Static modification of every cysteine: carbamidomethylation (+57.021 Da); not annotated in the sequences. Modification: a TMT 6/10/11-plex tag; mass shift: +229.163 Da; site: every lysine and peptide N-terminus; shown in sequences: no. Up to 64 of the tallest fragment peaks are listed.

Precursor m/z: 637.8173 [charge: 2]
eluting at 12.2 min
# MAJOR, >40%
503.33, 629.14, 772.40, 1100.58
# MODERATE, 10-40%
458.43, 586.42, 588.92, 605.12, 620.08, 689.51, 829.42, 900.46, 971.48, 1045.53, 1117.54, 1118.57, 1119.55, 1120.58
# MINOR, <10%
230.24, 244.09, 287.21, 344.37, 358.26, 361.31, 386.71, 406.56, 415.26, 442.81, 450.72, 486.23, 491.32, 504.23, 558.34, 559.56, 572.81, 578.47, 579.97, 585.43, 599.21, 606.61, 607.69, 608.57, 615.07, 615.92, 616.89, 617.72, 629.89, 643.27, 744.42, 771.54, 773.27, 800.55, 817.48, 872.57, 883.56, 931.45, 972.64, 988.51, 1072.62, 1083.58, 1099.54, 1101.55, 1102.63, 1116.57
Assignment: GGNQGEGAAER
Probability correct: 0.99
Other contenders: n/a
Modified residues: only the fixed ones; Elemental formula: C47[13C]4H84N17[15N]O20; Mass error: -1.0 ppm; Intensity explained: 57%; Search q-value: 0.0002; Taxon: Homo sapiens
Peak assignments: 503.33 -> y5 | 689.51 -> y7 | 817.48 -> y8 | 931.45 -> y9 | 988.51 -> y10 | 344.37 -> b2 | 458.43 -> b3 | 586.42 -> b4 | 643.27 -> b5 | 772.40 -> b6 | 829.42 -> b7 | 900.46 -> b8 | 1100.58 -> b10 | 358.26 -> y3-NH3 | 883.56 -> b8-NH3 | 1083.58 -> b10-NH3 | 558.34 -> a4 | 744.42 -> a6 | 1072.62 -> a10 | 971.48 -> b9 or y10-NH3 | 629.14 -> prec-H2O²⁺ | 504.23 -> y5 iso1 | 773.27 -> b6 iso1 | 1101.55 -> b10 iso1

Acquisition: Derived from Homo sapiens. The proteins underwent trypsin digestion. Run on Orbitrap Fusion Lumos, fragmented with CID. Fragment m/z values are accurate only to about 0.5.